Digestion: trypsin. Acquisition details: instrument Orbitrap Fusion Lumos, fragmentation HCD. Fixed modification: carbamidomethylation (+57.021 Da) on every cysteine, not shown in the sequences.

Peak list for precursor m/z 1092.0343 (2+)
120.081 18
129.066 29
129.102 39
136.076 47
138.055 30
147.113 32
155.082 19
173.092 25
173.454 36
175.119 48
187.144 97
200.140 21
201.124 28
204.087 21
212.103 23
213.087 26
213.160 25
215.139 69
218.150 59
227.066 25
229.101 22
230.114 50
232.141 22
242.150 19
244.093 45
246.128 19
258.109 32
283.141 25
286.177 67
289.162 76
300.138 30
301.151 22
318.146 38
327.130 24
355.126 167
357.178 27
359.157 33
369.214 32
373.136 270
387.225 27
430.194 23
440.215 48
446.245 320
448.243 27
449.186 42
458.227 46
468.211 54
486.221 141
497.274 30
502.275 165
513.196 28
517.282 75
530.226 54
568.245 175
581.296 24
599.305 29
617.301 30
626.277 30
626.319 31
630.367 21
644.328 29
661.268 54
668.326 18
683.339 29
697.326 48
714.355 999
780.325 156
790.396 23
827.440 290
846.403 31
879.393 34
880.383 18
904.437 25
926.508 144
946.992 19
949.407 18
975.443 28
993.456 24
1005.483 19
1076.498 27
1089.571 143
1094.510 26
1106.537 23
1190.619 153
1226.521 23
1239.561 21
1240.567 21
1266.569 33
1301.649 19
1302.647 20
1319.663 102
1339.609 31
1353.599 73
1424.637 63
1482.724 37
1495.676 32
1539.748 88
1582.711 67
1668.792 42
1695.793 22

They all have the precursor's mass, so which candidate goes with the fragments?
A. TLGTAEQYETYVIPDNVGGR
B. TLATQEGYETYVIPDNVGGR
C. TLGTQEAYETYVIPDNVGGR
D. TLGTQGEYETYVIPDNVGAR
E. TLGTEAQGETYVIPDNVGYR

B, which is TLATQEGYETYVIPDNVGGR. Compare the matched b and y ions: 15 for A, 20 for B, 15 for C, 2 for D and 3 for E.

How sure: 0.99
Matched peaks: [(175.119, "y1"), (232.141, "y2"), (289.162, "y3"), (502.275, "y5"), (617.301, "y6"), (714.355, "y7"), (827.440, "y8"), (926.508, "y9"), (1089.571, "y10"), (1190.619, "y11"), (1319.663, "y12"), (1482.724, "y13"), (1539.748, "y14"), (1668.792, "y15"), (215.139, "b2"), (286.177, "b3"), (387.225, "b4"), (644.328, "b6"), (993.456, "b9"), (1094.510, "b10"), (697.326, "y7-NH3"), (1301.649, "y12-H2O"), (1302.647, "y12-NH3"), (369.214, "b4-H2O"), (497.274, "b5-H2O"), (626.319, "b6-H2O"), (683.339, "b7-H2O"), (846.403, "b8-H2O"), (975.443, "b9-H2O"), (1076.498, "b10-H2O"), (1239.561, "b11-H2O"), (1339.609, "b12-NH3"), (187.144, "a2"), (155.082, "int. AT-H2O"), (173.092, "int. AT"), (212.103, "int. TQ-H2O"), (213.087, "int. PD"), (213.160, "int. VI"), (230.114, "int. TQ"), (258.109, "int. QE"), (283.141, "int. ATQ-H2O"), (301.151, "int. ATQ"), (327.130, "int. PDN"), (359.157, "int. TQE"), (430.194, "int. ATQE"), (440.215, "int. IPDN"), (136.076, "Imm-Y"), (1240.567, "b11-H2O isotope")]